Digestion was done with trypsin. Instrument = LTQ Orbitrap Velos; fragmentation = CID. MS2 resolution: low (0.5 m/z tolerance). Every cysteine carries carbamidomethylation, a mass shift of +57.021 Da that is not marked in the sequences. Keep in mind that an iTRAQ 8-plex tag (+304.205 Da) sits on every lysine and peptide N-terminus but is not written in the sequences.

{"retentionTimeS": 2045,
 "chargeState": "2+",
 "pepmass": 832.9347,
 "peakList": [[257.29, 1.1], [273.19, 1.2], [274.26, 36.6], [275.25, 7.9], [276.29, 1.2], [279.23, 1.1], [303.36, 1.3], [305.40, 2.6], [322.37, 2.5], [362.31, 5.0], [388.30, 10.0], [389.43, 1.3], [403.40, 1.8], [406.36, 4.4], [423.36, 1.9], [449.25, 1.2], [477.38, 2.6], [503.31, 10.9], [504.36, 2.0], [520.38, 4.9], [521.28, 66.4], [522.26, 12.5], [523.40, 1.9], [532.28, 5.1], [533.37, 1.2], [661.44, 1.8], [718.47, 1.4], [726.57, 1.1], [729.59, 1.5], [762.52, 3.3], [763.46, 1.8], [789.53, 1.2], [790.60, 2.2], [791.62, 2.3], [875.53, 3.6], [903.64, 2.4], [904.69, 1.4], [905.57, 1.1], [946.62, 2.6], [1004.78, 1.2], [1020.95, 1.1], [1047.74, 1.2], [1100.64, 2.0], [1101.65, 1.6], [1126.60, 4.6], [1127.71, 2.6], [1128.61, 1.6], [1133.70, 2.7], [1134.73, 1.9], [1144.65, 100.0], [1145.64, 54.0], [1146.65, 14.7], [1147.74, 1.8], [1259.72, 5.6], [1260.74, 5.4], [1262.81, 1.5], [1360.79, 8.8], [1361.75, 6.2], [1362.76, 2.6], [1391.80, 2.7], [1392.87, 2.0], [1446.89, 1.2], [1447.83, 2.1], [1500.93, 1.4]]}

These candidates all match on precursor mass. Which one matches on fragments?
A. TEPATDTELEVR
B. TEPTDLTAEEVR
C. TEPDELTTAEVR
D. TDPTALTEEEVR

(D)
b and y ions that find a matching peak: 7 for A, 8 for B, 7 for C and 18 for D.

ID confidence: 99%
Labelled peaks:
274.26: y2
406.36: b1
503.31: b2-H2O
521.28: b2
522.26: b2 13C
532.28: y4
533.37: y4 13C
661.44: y5
790.60: b5
875.53: y7
903.64: b6
904.69: b6 13C
946.62: y8
1126.60: y10-H2O
1133.70: b8
1134.73: b8 13C
1144.65: y10
1145.64: y10 13C
1259.72: y11
1260.74: y11 13C
1391.80: b10
1392.87: b10 13C